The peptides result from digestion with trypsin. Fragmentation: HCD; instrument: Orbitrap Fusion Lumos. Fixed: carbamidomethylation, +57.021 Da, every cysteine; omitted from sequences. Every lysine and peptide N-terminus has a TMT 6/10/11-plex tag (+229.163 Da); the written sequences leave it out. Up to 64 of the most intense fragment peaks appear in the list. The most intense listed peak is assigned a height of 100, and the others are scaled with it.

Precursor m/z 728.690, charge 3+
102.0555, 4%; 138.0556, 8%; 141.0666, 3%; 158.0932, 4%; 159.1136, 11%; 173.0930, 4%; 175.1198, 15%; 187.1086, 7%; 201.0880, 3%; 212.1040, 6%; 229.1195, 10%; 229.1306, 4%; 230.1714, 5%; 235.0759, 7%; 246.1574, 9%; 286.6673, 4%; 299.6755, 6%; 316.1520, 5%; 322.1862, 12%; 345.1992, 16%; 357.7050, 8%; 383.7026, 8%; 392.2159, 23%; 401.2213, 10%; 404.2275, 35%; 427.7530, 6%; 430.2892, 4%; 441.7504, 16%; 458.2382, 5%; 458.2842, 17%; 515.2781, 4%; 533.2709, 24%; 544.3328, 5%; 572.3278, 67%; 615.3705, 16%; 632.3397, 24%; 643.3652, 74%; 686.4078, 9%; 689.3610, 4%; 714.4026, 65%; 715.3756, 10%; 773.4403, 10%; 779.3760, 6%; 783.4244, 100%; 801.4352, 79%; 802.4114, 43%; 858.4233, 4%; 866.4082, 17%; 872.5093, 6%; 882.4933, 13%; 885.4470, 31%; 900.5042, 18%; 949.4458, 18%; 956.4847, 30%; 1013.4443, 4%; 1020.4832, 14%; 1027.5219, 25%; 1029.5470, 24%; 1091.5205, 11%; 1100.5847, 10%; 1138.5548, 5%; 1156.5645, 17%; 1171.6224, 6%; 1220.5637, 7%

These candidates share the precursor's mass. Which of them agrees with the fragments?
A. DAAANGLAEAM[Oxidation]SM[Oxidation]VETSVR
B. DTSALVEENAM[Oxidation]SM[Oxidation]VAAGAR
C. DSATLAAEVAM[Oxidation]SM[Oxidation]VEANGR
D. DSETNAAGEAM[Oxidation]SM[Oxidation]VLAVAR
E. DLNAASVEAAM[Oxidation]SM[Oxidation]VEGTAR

E, that is, DLNAASVEAAM[Oxidation]SM[Oxidation]VEGTAR.

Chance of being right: 0.99
Peak labels:
Imm-E	102.0555
y1-NH3	158.0932
int SV-CO	159.1136
int TA	173.0930
y1	175.1198
int SV	187.1086
int EA	201.0880
int VE	229.1195
y2-NH3	229.1306
intact tag	230.1714
int M[Oxidation]S	235.0759
y2	246.1574
int SVE	316.1520
b1	345.1992
y4	404.2275
a2	430.2892
b2	458.2842
y5	533.2709
a3	544.3328
b3	572.3278
a4	615.3705
y6	632.3397
b4	643.3652
a5	686.4078
b5	714.4026
y7-CH4SO	715.3756
a6	773.4403
y7	779.3760
b6-H2O	783.4244
b6	801.4352
y8-CH4SO	802.4114
y8	866.4082
a7	872.5093
b7-H2O	882.4933
b7	900.5042
y9-CH4SO	949.4458
y9	1013.4443
y10-CH4SO	1020.4832
b8	1029.5470
y11-CH4SO	1091.5205
b9	1100.5847
b10	1171.6224
y12-CH4SO	1220.5637